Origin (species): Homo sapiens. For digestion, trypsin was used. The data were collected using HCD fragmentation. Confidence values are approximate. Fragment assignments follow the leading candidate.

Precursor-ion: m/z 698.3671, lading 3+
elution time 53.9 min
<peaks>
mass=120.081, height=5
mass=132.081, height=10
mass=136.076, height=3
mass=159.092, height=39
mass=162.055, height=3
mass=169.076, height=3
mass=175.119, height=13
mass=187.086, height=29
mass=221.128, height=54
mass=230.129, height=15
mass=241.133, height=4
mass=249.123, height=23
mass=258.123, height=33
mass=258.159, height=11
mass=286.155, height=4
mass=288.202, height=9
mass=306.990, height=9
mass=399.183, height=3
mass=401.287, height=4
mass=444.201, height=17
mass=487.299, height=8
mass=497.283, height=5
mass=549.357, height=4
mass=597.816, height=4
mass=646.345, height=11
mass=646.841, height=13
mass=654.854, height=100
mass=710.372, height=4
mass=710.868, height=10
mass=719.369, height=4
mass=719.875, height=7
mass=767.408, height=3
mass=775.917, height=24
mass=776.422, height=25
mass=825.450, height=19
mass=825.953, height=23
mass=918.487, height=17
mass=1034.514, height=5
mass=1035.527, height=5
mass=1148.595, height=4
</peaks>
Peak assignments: 159.092 (immonium W) | 175.119 (y1) | 230.129 (a2) | 258.123 (b2) | 258.159 (WV-28 internal) | 286.155 (WV internal) | 288.202 (y2) | 444.201 (b3) | 487.299 (y4) | 597.816 (y11-17^2) | 646.345 (y12-17^2) | 646.841 (y12-17^2+i) | 654.854 (y12^2) | 710.372 (y13-18^2) | 710.868 (y13-17^2) | 719.369 (y13^2) | 767.408 (y14-17^2) | 775.917 (y14^2) | 776.422 (y14^2+i) | 825.450 (y15^2) | 825.953 (y15^2+i) | 918.487 (y16^2)
Putative peptide: AWWVLEPPGARDVEAQLR
Assignment confidence: 90%
Theoretical neutral mass: 2092.0854 Da | Intensity explained: 69% | Backbone bonds with an ion: 8 of 17 | Source protein: Baculoviral IAP repeat-containing protein 7 (BIRC7, Q96CA5) | Species: Homo sapiens | Observed mass: 2092.079 Da | Order not shown by the fragments: A1-W2, P7-E14, A15-Q16